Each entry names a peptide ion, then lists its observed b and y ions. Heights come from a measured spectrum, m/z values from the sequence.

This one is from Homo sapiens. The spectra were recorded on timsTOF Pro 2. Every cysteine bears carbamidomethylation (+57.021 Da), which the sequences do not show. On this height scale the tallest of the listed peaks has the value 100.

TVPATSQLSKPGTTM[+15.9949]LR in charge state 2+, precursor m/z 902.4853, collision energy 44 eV
1119.619   52.8 y10
919.503   45.6 y8
798.436   43.5 b8
791.408   100.0 y7
694.355   38.9 y6
685.352   42.0 b7

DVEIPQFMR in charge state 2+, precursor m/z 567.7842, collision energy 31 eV
920.466   41.0 y7
791.423   16.2 y6
678.339   100.0 y5
581.286   19.6 y4
554.282   38.1 b5
453.228   38.1 y3
344.145   64.0 b3

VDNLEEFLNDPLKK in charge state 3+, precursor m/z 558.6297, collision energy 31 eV
1232.652   52.6 y10
1103.609   22.8 y9
974.567   42.2 y8
827.499   45.7 y7
787.907   100.0 y13++
730.393   47.9 y12++
714.414   9.5 y6
673.372   39.2 y11++
616.830   72.0 y10++
485.345   55.6 y4
442.230   68.1 b4
329.146   28.4 b3

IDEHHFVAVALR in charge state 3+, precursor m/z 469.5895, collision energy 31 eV
912.541   50.5 y8
878.416   35.8 b7
779.347   38.2 b6
775.482   67.1 y7
647.339   40.5 y11++
632.279   88.7 b5
628.414   35.8 y6
589.825   28.7 y10++
529.346   84.7 y5
525.304   49.2 y9++
524.764   41.3 b9++
495.220   33.7 b4
475.230   6.3 b8++
458.309   100.0 y4
456.774   83.4 y8++
439.711   29.7 b7++
359.240   33.7 y3
288.203   58.7 y2
229.118   30.8 b2

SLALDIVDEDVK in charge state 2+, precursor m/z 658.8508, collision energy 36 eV
1116.578   44.9 y10
932.457   96.4 y8
817.430   43.5 y7
704.346   71.0 y6
605.278   100.0 y5
500.271   87.0 b5
385.245   95.7 b4
272.160   92.0 b3

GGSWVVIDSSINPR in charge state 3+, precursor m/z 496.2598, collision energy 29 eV
1099.611   10.4 y10
1000.542   11.8 y9
901.474   44.1 y8
901.441   30.5 b9
814.409   27.4 b8
788.390   55.7 y7
699.382   13.8 b7
673.363   100.0 y6
586.331   67.1 y5
586.298   16.8 b6
499.299   71.4 y4
487.230   38.1 b5
394.698   31.3 y7++
388.162   26.9 b4
386.215   38.4 y3
293.669   12.8 y5++
272.172   16.9 y2
250.153   14.2 y4++

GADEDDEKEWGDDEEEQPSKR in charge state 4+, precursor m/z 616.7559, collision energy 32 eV
1002.485   59.9 y8
989.369   29.7 b9
988.927   58.2 y16++
873.442   57.0 y7
860.808   55.8 b15++
860.327   55.2 b8
744.400   44.8 y6
645.284   95.4 y11++
616.773   62.8 y10++
615.357   56.4 y5
559.260   69.2 y9++
487.299   100.0 y4

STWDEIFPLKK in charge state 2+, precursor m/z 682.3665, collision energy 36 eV
1175.646   30.0 y9
989.567   18.5 y8
879.388   31.9 b7
874.540   22.4 y7
745.497   42.0 y6
732.320   26.0 b6
632.413   47.9 y5
619.236   35.6 b5
490.193   32.5 b4
485.345   100.0 y4
388.292   23.8 y3
375.166   49.0 b3
275.208   21.9 y2

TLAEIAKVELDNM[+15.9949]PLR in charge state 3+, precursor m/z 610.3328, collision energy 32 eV
1230.651   17.6 y10
1102.556   25.3 y9
1003.488   53.7 y8
955.546   17.0 b9
874.445   27.1 y7
864.472   47.9 y15++
826.503   37.0 b8
807.930   80.6 y14++
772.411   59.3 y13++
761.361   26.9 y6
727.435   34.6 b7
707.890   54.6 y12++
651.348   28.4 y11++
646.334   25.6 y5
615.829   62.1 y10++
599.340   43.8 b6
532.291   29.9 y4
528.303   36.7 b5
415.219   53.4 b4
385.256   38.9 y3
381.184   53.7 y6++
286.176   42.0 b3
215.139   100.0 b2

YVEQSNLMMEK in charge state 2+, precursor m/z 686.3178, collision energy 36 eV
1109.497   25.8 y9
980.454   29.5 y8
852.395   33.6 y7
834.399   16.9 b7
765.363   26.8 y6
538.236   52.9 y4
407.196   100.0 y3
276.155   40.7 y2
263.139   34.2 b2

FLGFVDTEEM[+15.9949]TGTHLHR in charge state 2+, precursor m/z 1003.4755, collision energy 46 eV
1097.516   39.0 y9
1038.478   100.0 b9
821.438   83.1 y7
720.390   59.7 y6
663.369   64.3 y5
564.318   64.9 b5
425.262   99.4 y3
318.181   100.0 b3
312.178   76.6 y2

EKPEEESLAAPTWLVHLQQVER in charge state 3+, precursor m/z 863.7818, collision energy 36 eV
1166.600   57.2 y20++
1118.074   100.0 y19++
1084.516   54.2 b10
1008.559   65.0 y8
909.490   89.7 y7
824.452   87.9 y14++
788.933   92.2 y13++
772.431   66.3 y6
659.347   66.8 y5
613.283   89.7 b5
531.289   56.0 y4
484.240   75.9 b4
258.145   61.4 b2